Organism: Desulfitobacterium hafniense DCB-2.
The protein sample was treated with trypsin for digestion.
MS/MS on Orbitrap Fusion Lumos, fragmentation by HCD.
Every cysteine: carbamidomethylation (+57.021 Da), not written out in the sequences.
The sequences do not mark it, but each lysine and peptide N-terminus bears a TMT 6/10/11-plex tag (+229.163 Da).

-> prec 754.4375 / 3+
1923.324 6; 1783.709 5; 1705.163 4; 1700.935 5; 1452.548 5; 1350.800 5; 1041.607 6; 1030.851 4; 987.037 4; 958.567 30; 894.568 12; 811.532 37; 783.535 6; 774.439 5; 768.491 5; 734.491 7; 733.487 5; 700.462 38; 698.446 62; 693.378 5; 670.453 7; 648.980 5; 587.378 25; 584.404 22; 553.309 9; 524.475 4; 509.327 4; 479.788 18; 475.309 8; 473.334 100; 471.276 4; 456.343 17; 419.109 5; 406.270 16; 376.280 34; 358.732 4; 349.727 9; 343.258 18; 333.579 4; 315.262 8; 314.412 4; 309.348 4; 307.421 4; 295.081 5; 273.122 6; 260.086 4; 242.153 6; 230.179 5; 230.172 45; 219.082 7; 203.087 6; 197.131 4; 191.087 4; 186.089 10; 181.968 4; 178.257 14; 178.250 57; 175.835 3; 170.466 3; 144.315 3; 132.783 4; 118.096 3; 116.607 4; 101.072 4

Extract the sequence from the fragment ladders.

Given a precursor m/z of 754.4375 and a charge of 3+, the neutral mass equals 2260.291 Da.

Series: y; read from: C-terminus; start: water plus a proton (19.018):
y1 376.280: +357.262 = K(+229.16)
y2 473.334: +97.054 = P
y3 587.378: +114.044 = N
y4 700.462: +113.084 = L/I
MH+ - last y ion: 1560.84 = an unread stretch

b ions read from the N-terminal end; the starting point is a proton (1.007):
b1 343.258: +342.251 = L/I with the terminal +229.16
b2 456.343: +113.085 = L/I
b3 584.404: +128.061 = Q
b4 698.446: +114.042 = N
b5 811.532: +113.086 = L/I
b6 958.567: +147.035 = M(+15.99)

Given the precursor mass, the b ion at 958.567 and the y ion at 700.462 break bonds that are 603.28 apart: an unread stretch

That gives LLQNLM[+15.9949]{603.28}LNPK; these steps do not settle the rest. Read L as L or I.

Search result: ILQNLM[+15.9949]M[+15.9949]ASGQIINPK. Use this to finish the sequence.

- M[+15.9949]ASGQI: calculated 603.269, observed 603.28
The peptide's calculated mass is 2260.269 Da.

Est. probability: 99%
Identified fragments:
376.280: y1
473.334: y2
587.378: y3
700.462: y4
343.258: b1
456.343: b2
584.404: b3
698.446: b4
811.532: b5
958.567: b6
894.568: b6-CH4SO
1041.607: b7-CH4SO
315.262: a1
670.453: a4
783.535: a5
186.089: int(GQ)
191.087: int(M[+15.9949]A-CO)
219.082: int(M[+15.9949]A)
242.153: int(LQ)
273.122: int(SGQ)
295.081: int(M[+15.9949]M[+15.9949])
101.072: Q immonium
230.172: whole tag